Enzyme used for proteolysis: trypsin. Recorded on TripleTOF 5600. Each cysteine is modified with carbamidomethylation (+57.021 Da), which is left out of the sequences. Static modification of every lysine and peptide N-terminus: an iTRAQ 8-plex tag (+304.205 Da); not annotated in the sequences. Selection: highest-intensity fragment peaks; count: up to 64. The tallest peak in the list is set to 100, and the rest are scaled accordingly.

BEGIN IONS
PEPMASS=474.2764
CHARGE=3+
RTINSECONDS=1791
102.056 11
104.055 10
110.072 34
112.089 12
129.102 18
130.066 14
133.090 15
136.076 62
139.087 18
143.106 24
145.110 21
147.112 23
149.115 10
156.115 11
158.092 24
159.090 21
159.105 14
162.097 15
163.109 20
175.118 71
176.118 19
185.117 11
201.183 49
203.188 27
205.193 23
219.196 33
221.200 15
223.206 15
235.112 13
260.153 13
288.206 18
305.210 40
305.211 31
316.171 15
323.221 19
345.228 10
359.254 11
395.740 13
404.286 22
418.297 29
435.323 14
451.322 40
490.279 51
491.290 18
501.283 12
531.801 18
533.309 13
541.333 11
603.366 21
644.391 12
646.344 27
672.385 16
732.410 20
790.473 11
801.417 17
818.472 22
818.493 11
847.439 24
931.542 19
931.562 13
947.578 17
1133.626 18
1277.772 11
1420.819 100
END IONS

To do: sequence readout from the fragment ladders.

Converting the precursor at m/z 474.2764 (3+) to neutral mass gives 1419.807 Da.

y series, read from the C-terminus, starting from water plus a proton (19.018):
y1 175.118: +156.100 = R
y2 288.206: +113.088 = L/I
y4 490.279: +202.073 = a mass that would fit A + M, or D + S
y5 603.366: +113.087 = L/I
y6 732.410: +129.044 = E
y7 847.439: +115.029 = D
Subtracting the last y ion from MH+: 573.38 = a mass that would fit L/I + R, after taking off the terminal +304.21

b ladder as read from the N-terminus, with a proton (1.007) as the base:
b1 418.297: +417.290 = L/I with the terminal +304.21
b ion 818.472: +400.175 = residues not identified by this step
b ion 931.542: +113.070 = L/I
b ion 1133.626: +202.084 = a mass that would fit A + M, or T + T
Step from the final b ion to the whole peptide (MH+ - H2O): 269.18 = a mass that would fit L/I + R

Between the cleavages of b 418.297 and y 847.439, by the precursor mass: 156.09 = R

Partial sequence: LRDEL[202.084]LR. L stands for leucine or isoleucine, which have the same mass.

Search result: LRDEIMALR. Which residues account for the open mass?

MA accounts for the 202.084 gap (calc. 202.078).
The peptide's calculated mass is 1419.817 Da.

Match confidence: 0.99
Fragment assignments:
102.056: imm. E
104.055: imm. M
158.092: y1-NH3
175.118: y1
288.206: y2
305.211: whole tag
316.171: IMA internal
418.297: b1
490.279: y4
531.801: b6++
603.366: y5
672.385: b3-NH3
732.410: y6
790.473: a4
818.472: b4
847.439: y7
931.542: b5
1133.626: b7
1420.819: p